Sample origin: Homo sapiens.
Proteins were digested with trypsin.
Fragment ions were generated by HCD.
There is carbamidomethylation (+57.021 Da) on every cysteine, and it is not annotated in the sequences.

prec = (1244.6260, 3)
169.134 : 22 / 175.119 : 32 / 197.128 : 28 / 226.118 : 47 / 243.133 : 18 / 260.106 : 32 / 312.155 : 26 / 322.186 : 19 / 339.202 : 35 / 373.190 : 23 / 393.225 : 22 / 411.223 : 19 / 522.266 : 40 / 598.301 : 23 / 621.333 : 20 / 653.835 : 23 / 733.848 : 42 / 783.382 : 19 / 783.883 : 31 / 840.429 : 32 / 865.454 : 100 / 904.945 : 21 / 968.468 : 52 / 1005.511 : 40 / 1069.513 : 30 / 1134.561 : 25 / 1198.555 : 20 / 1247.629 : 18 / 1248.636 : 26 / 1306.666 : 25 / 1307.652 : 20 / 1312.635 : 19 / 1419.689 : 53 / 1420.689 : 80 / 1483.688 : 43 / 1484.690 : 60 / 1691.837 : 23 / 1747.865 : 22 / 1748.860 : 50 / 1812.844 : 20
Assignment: VPVDGNKEEPQICVIELGGTIGDIEGM(ox)PFVEAFR
Posterior probability: 90%
Chemical formula: C164H259N41O54S2 | Calculated mass: 3730.8222 Da | Bond coverage: 15 of 33 | Protein: CTP synthase 2 (CTPS2, Q9NRF8) | Residues: 131-164 | Species: Homo sapiens | Measured neutral mass: 3730.856 Da | Order not shown by the fragments: V1-P2, V3-D4, G5-E9, P10-I12, I15-I21, G22-I24, G26-M27, P28-F29
Ion assignments: a2 169.134, y1 175.119, b2 197.128, int(PQ) 226.118, int(IE) 243.133, int(CV) 260.106, int(PVD) 312.155, y2 322.186, int(PQI) 339.202, int(ICV) 373.190, y3 393.225, b4 411.223, y4 522.266, int(PQICV) 598.301, y5 621.333, b12++ 653.835, b13++ 733.848, b14++ 783.382, b14++ M+1 783.883, y7 865.454, b9 968.468, y9-CH4SO 1005.511, y9 1069.513, y10-CH4SO 1134.561, y10 1198.555, b12 1306.666, y13-CH4SO 1419.689, y13-CH4SO M+1 1420.689, y13 1483.688, y13 M+1 1484.690, y17-CH4SO 1747.865